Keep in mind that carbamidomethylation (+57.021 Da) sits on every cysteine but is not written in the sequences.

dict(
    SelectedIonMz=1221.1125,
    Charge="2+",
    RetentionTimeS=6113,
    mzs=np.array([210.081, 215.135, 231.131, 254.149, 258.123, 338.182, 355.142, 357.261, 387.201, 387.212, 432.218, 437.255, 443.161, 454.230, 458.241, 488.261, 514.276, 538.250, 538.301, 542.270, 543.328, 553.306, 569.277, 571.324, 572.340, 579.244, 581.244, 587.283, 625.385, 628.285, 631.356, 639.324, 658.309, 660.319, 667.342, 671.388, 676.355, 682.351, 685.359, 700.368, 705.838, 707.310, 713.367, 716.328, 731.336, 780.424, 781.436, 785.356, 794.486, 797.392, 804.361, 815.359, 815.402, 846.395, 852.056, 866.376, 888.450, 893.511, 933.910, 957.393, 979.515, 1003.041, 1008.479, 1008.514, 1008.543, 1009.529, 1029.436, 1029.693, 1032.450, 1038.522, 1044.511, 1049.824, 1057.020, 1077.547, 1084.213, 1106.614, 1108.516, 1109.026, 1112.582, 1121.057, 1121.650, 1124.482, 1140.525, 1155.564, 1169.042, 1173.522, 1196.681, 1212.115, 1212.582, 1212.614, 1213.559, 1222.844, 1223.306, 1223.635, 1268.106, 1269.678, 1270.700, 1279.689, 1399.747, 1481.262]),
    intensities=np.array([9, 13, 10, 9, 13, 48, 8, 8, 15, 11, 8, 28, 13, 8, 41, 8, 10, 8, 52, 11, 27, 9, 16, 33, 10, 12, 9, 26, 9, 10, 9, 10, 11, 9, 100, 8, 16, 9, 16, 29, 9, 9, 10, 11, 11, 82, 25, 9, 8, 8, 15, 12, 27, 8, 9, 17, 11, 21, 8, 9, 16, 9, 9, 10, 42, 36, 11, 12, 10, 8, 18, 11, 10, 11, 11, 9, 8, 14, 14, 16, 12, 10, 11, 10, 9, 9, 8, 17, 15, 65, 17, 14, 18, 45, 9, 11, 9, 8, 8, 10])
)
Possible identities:
- ISWALEDTQEFIDIVETIYR (0.99)
Theoretical neutral mass: 2440.2162 Da; Mass error: -2.4 ppm; Share of listed intensity explained: 32%; Bonds covered: 11 of 19; Source protein: Thioredoxin-like protein (BJG266_LOCUS17425, A0A819KYV8); Position in protein: 99-118; Observed mass: 2440.210 Da
Fragment annotation: 338.18 [y2] | 780.42 [y6] | 893.51 [y7] | 1008.54 [y8] | 1121.06 [y18++] | 387.20 [b3] | 458.24 [b4] | 571.32 [b5] | 700.37 [b6] | 815.40 [b7] | 1044.51 [b9] | 1155.56 [y19-H2O++] | 553.31 [b5-H2O] | 682.35 [b6-H2O] | 797.39 [b7-H2O] | 543.33 [a5] | 1212.12 [precursor-H2O++] | 1212.61 [precursor-NH3++]

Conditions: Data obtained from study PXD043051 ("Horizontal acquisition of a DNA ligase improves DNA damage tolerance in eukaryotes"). Sample species: Adineta vaga. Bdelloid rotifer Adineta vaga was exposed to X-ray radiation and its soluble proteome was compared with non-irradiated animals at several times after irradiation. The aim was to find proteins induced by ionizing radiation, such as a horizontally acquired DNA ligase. The sample: material: whole animal soluble protein extract. Protease: trypsin. Analysis was carried out on timsTOF Pro.